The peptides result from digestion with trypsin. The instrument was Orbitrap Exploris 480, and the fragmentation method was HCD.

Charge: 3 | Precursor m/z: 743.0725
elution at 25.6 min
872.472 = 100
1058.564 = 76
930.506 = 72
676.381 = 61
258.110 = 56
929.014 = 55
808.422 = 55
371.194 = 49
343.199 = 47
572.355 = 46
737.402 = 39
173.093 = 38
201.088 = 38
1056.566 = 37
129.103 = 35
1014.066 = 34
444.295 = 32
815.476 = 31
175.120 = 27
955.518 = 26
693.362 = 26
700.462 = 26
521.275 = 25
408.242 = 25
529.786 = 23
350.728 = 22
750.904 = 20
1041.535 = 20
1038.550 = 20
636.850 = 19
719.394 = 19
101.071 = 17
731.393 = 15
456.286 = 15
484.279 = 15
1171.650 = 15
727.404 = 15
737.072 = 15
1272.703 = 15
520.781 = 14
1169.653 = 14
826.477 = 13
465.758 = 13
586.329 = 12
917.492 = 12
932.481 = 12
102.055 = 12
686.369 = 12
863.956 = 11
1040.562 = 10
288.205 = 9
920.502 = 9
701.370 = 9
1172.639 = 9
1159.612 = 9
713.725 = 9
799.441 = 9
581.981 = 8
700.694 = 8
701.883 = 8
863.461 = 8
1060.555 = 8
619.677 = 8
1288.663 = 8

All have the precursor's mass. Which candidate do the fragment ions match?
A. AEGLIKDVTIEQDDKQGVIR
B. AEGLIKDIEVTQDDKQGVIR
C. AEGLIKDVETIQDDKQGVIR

AEGLIKDVETIQDDKQGVIR, candidate C. Counting the matched b and y ions gives 24 for A, 23 for B and 30 for C.

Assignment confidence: near certain
Peak assignments: 101.071 imm(Q); 102.055 imm(E); 173.093 a2; 175.120 y1; 201.088 b2; 258.110 b3; 288.205 y2; 343.199 a4; 350.728 y6++; 371.194 b4; 408.242 y7++; 444.295 y4; 456.286 a5; 465.758 y8++; 484.279 b5; 520.781 y9-H2O++; 521.275 y9-NH3++; 529.786 y9++; 572.355 y5; 586.329 y10++; 636.850 y11++; 676.381 y18+++; 701.370 y12++; 719.394 y19+++; 727.404 b7; 737.072 precursor-H2O+++; 737.402 precursor-NH3+++; 750.904 y13++; 808.422 y14++; 815.476 y7; 826.477 b8; 863.461 y15-H2O++; 863.956 y15-NH3++; 872.472 y15++; 920.502 y16-NH3++; 929.014 y16++; 930.506 y8; 955.518 b9; 1014.066 y18++; 1038.550 b10-H2O; 1040.562 y9-H2O; 1041.535 y9-NH3; 1056.566 b10; 1058.564 y9; 1169.653 b11; 1171.650 y10; 1272.703 y11